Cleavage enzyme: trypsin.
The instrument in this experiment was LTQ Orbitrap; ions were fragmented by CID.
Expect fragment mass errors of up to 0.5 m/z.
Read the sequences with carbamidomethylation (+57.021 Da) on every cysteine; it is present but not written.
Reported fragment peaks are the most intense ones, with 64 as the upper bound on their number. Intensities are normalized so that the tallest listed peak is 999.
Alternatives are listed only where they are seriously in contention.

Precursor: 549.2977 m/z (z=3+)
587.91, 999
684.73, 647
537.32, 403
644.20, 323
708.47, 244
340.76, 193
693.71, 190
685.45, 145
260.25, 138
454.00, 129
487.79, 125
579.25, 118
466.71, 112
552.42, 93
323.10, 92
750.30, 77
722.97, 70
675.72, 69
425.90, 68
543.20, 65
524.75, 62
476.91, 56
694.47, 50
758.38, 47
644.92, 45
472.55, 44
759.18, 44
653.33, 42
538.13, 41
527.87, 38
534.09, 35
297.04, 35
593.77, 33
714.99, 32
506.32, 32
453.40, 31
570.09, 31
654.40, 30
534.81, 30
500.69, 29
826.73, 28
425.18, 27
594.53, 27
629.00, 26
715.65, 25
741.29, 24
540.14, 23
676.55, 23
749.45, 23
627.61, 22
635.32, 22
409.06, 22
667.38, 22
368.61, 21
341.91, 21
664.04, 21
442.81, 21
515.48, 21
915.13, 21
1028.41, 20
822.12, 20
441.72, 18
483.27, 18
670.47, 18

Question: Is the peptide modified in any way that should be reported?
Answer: The answer is no.

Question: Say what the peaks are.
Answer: y2 +LK = 260.25, y5^2 +QKE = 323.10, y8^2 +SNK = 487.79, y9^2 +E = 552.42, y10^2 +A = 587.91, y11^2 +I = 644.20, y12^2 +Q = 708.47, b12^2 = 693.71, y12-18^3 = 466.71, b4-18 = 454.00, b12-18^2 = 684.73, y10-17^2 or y10-18^2 = 579.25

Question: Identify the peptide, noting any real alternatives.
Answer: ETQIAESNKQKELK - 99%

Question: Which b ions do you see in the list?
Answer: b12.

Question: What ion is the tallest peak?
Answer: What appears at m/z 587.91 is y10^2, namely the last 10 residues (AESNKQKELK), charge 2+.

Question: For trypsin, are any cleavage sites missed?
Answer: 2 skipped, after K9 and K11.